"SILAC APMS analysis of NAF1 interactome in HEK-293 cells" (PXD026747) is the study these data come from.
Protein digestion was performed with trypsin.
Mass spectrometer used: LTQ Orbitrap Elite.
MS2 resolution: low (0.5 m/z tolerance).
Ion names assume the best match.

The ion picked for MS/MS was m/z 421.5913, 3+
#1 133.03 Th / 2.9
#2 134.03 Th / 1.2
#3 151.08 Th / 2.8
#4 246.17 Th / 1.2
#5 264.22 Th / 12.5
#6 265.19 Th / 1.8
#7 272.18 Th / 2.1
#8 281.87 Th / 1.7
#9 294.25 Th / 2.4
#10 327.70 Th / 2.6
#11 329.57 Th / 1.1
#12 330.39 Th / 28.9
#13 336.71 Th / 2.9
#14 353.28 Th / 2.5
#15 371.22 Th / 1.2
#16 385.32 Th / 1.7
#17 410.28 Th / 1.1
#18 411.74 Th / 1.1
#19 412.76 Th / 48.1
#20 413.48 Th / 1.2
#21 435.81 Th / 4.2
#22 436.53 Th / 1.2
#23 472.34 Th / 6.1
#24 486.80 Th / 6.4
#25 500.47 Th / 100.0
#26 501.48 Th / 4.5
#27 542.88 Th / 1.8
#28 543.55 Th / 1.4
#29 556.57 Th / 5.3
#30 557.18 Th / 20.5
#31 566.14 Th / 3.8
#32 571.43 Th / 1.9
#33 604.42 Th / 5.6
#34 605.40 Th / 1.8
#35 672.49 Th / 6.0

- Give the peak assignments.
  y1+ +K(+4.03) (151.08), y2+ +L (264.22), b8++ (500.47), b9++ +L (557.18), b5-H2O++ (294.25)

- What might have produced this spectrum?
  #1 NYITIK(+4.03)DFLK(+4.03): 90%